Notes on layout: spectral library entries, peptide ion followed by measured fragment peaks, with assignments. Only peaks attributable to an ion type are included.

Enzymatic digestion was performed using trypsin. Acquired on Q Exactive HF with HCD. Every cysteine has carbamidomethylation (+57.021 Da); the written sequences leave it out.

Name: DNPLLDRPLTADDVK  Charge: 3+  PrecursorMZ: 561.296
    129.102 ... 24 <y1-H2O>
    130.087 ... 17 <y1-NH3>
    147.113 ... 47 <y1>
    159.077 ... 6 <AD-CO internal>
    183.149 ... 56 <PL-CO internal>
    187.072 ... 4 <AD internal>
    202.082 ... 18 <a2>
    211.145 ... 23 <PL internal>
    212.067 ... 14 <b2-H2O>
    213.050 ... 19 <b2-NH3>
    228.170 ... 11 <y2-H2O>
    230.077 ... 47 <b2>
    246.181 ... 100 <y2>
    310.103 ... 6 <b3-NH3>
    327.129 ... 10 <b3>
    361.207 ... 11 <y3>
    439.256 ... 3 <PLLD internal>
    507.784 ... 3 <y9++>
    565.297 ... 18 <y10++>
    621.837 ... 62 <y11++>
    648.320 ... 4 <y6>
    678.381 ... 36 <y12++>
    726.906 ... 61 <y13++>
Probability: 99%

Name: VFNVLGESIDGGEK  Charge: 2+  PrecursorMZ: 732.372
    120.081 ... 17 <imm. F>
    186.124 ... 26 <NV-CO internal>
    213.159 ... 2 <VL internal>
    214.119 ... 12 <NV internal>
    219.149 ... 31 <a2>
    247.144 ... 34 <b2>
    262.119 ... 18 <FN internal>
    327.202 ... 9 <NVL internal>
    361.187 ... 93 <b3>
    390.200 ... 22 <y4>
    432.259 ... 25 <a4>
    460.255 ... 27 <b4>
    474.270 ... 11 <FNVL internal>
    505.227 ... 14 <y5>
    573.342 ... 3 <b5>
    618.310 ... 3 <y6>
    705.338 ... 20 <y7>
    834.384 ... 8 <y8>
    891.405 ... 100 <y9>
    1004.490 ... 86 <y10>
    1103.558 ... 16 <y11>
    1217.603 ... 27 <y12>
Probability: 99%

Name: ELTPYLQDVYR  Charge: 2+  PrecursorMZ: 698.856
    136.076 ... 15 <imm. Y>
    175.119 ... 16 <y1>
    215.139 ... 58 <a2>
    225.122 ... 12 <b2-H2O>
    233.129 ... 15 <PY-CO internal>
    243.134 ... 49 <b2>
    261.123 ... 15 <PY internal>
    326.170 ... 12 <b3-H2O>
    527.272 ... 59 <y8++>
    577.796 ... 13 <y9++>
    680.332 ... 34 <y5>
    793.421 ... 34 <y6>
    956.487 ... 17 <y7>
    1053.536 ... 100 <y8>
    1154.585 ... 14 <y9>
Probability: 99%

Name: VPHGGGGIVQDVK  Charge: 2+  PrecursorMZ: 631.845
    110.071 ... 20 <imm. H>
    129.102 ... 23 <y1-H2O>
    130.086 ... 10 <y1-NH3>
    147.113 ... 20 <y1>
    169.133 ... 12 <a2>
    197.129 ... 4 <b2>
    200.139 ... 46 <VQ-CO internal>
    228.134 ... 18 <VQ internal>
    235.119 ... 11 <PH internal>
    244.093 ... 4 <QD internal>
    246.181 ... 33 <y2>
    285.155 ... 3 <GGGI internal>
    316.177 ... 4 <b3-H2O>
    334.187 ... 11 <b3>
    361.204 ... 3 <y3>
    489.263 ... 4 <y4>
    533.786 ... 100 <y11++>
    573.308 ... 10 <y12-H2O++>
    582.314 ... 22 <y12++>
    588.342 ... 3 <y5>
    622.836 ... 10 <precursor-H2O++>
    675.357 ... 3 <b8>
    872.485 ... 3 <y9>
    929.503 ... 29 <y10>
    1066.564 ... 13 <y11>
Probability: 99%

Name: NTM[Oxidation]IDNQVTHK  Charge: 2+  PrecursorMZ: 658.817
    101.072 ... 29 <imm. Q>
    130.087 ... 16 <y1-NH3>
    188.103 ... 18 <a2>
    216.098 ... 22 <b2>
    284.171 ... 62 <y2>
    363.133 ... 78 <b3>
    385.220 ... 33 <y3>
    551.272 ... 25 <y9++>
    841.419 ... 100 <y7>
    954.499 ... 72 <y8>
    1101.540 ... 24 <y9>
Probability: 99%

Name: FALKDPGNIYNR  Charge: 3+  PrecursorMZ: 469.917
    120.081 ... 100 <imm. F>
    136.076 ... 10 <imm. Y>
    175.119 ... 12 <y1>
    191.118 ... 32 <a2>
    219.113 ... 15 <b2>
    242.187 ... 5 <LK internal>
    244.128 ... 3 <KD internal>
    289.162 ... 10 <y2>
    357.213 ... 11 <LKD internal>
    428.252 ... 10 <ALKD internal>
    452.226 ... 64 <y3>
    565.307 ... 19 <y4>
    575.313 ... 5 <b5>
    679.356 ... 5 <y5>
    729.387 ... 4 <b7>
    816.397 ... 4 <y7-NH3>
    833.428 ... 36 <y7>
    843.438 ... 6 <b8>
    948.451 ... 10 <y8>
Probability: 99%